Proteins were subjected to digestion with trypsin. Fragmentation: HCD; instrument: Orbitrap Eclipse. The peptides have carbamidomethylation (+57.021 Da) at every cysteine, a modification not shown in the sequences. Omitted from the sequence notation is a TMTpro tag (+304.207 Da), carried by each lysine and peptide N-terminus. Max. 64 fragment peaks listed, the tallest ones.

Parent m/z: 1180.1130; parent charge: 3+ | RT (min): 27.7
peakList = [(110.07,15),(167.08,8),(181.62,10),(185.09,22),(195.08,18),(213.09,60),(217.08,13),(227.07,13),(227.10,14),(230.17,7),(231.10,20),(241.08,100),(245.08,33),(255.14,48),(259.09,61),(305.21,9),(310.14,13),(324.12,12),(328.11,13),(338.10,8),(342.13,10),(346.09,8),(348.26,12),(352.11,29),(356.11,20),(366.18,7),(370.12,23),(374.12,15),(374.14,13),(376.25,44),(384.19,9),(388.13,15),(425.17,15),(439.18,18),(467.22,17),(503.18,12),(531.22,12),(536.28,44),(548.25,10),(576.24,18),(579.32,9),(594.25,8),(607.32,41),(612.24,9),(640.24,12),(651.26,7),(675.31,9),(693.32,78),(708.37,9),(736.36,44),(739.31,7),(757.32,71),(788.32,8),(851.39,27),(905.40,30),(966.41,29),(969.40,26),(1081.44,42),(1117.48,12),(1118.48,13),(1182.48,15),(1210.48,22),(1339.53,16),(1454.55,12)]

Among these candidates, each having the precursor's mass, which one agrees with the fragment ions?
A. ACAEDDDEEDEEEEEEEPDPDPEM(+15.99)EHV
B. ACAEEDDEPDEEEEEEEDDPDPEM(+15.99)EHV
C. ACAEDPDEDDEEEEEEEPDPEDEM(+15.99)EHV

Candidate A: ACAEDDDEEDEEEEEEEPDPDPEM(+15.99)EHV. A count of matched b and y ions gives 15 for A, 9 for B and 8 for C.

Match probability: 99%
Fragment annotation:
693.32 y6-64
757.32 y6
255.14 y2
736.36 b4
376.25 b1
536.28 b2
1081.44 b7
607.32 b3
905.40 y8-64
966.41 b6
851.39 b5
969.40 y8
370.12 int EEE-18
1210.48 b8
356.11 int DEE-18
439.18 int EPDP
467.22 y4-64
1339.53 b9
110.07 imm H
374.12 int DEE
388.13 int EEE
425.17 int PDPD
328.11 int DPD
374.14 int PEM(+15.99)
1118.48 y10-64 isotope
310.14 int PDP
531.22 y4
348.26 a1
324.12 int EPD-18
1117.48 y10-64
640.24 int PEM(+15.99)EH
1454.55 b10
503.18 int PEM(+15.99)E
342.13 int EPD
579.32 a3
384.19 y3
305.21 intact tag
708.37 a4
346.09 int DDD
651.26 int PDPDPE
739.31 y6-18
366.18 y3-18